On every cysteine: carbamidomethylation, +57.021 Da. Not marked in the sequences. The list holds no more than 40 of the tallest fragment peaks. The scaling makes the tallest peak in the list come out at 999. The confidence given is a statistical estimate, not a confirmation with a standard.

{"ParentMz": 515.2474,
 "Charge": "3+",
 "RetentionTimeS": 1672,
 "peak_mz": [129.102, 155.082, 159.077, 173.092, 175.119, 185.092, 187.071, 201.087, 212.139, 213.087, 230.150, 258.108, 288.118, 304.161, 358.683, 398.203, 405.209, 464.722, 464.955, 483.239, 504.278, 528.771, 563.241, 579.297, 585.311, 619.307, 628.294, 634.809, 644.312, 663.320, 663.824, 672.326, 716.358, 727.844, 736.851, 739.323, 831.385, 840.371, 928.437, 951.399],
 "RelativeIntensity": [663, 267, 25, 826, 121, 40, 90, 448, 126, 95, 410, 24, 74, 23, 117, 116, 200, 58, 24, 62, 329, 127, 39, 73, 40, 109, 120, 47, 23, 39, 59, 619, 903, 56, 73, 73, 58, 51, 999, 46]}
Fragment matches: {"175.119": "y(1)+ +R", "304.161": "y(2)+ +E", "405.209": "y(3)+ +T", "504.278": "y(4)+ +V", "619.307": "y(5)+ +D", "716.358": "y(6)+ +P", "358.683": "y(6)++", "831.385": "y(7)+ +D", "928.437": "y(8)+ +P", "464.722": "y(8)++", "528.771": "y(9)++ +K", "579.297": "y(10)++ +T", "672.326": "y(12)++ +GE", "736.851": "y(13)++ +E", "201.087": "b(2)+ +AE", "258.108": "b(3)+ +G", "634.809": "y(11)-H2O++", "663.320": "y(12)-H2O++", "727.844": "y(13)-H2O++", "173.092": "a(2)+", "159.077": "internal EG-CO", "185.092": "internal PD-CO", "187.071": "internal EG", "212.139": "internal TK-H2O", "213.087": "internal PD", "230.150": "internal TK", "288.118": "internal GET", "663.824": "y(12)-H2O++ iso1"}
First choice: AEGETKPDPDVTER
Probability: 99%
Modified residues: none
Precursor error: +2.7 ppm
Protein: Hemopexin (HPX, P02790)
Location: 36-49
Neutral mass: 1542.720 Da

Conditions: Taxon: Homo sapiens. Peptide fragmentation: HCD.